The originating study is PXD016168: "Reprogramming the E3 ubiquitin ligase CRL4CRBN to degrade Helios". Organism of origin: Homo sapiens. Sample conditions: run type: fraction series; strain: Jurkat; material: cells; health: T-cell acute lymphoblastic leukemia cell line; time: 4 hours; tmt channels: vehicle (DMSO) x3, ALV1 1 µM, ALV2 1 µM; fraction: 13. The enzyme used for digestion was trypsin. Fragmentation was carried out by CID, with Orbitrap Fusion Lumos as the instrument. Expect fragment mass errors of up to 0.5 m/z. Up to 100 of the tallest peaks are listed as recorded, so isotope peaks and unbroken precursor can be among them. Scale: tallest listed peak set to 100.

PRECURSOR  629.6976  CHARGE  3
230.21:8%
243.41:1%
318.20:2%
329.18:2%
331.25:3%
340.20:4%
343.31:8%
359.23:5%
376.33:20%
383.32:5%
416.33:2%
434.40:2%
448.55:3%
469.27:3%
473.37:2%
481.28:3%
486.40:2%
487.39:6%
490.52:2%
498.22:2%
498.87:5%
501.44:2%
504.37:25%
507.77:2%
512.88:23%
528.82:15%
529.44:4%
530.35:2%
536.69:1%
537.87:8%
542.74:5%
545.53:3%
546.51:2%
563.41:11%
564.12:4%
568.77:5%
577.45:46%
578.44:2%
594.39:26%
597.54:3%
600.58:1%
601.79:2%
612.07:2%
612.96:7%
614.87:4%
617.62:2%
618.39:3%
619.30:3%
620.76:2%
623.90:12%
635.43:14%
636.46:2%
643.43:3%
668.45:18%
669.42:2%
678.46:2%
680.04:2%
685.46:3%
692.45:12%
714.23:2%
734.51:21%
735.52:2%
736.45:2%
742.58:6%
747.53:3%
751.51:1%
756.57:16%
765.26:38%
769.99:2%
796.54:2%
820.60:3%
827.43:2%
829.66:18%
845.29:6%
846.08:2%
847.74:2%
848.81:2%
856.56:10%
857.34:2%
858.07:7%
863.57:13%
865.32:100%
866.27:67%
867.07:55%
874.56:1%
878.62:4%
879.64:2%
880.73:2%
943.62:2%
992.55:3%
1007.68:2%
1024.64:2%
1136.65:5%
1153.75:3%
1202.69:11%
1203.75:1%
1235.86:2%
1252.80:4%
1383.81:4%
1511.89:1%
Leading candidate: [+229.1629]-EGLRPLEEVMQK[+229.1629] [almost certain, 99%]
Modified residues: a TMT 6/10/11-plex tag on the N-terminus and a TMT 6/10/11-plex tag on K12 | Molecular formula: C77[13C]8H145N19[15N]2O24S | Share of listed intensity explained: 43% | Bonds covered: 10 of 11 | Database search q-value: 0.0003 | From protein: tRNA-dihydrouridine(20) synthase [NAD(P)+]-like (DUS2, Q9NX74) | Position in protein: 255-266 | Organism: Homo sapiens | Precursor neutral mass: 1886.071 Da | Residues whose order the peaks leave open: P5-L6
Interpreted peaks: 331.25 -> a1+, 343.31 -> b4++, 359.23 -> b1+, 376.33 -> y1+, 416.33 -> b2+, 448.55 -> b6++, 487.39 -> y2-NH3+, 501.44 -> a3+, 504.37 -> y2+, 512.88 -> b7++, 529.44 -> b3+, 530.35 -> b3+ isotope, 577.45 -> b8++, 601.79 -> y8++, 623.90 -> p-H2O+++, 635.43 -> y3+, 636.46 -> y3+ isotope, 668.45 -> b4-NH3+, 669.42 -> b4-NH3+ isotope, 685.46 -> b4+, 692.45 -> b10++, 734.51 -> y4+, 735.52 -> y4+ isotope, 747.53 -> b11-H2O++, 756.57 -> b11++, 765.26 -> y11++, 863.57 -> y5+, 878.62 -> b6-NH3+, 879.64 -> b6-NH3+ isotope, 992.55 -> y6+, 1024.64 -> b7+, 1136.65 -> b8-NH3+, 1153.75 -> b8+, 1202.69 -> y8+, 1203.75 -> y8+ isotope, 1252.80 -> b9+, 1383.81 -> b10+, 1511.89 -> b11+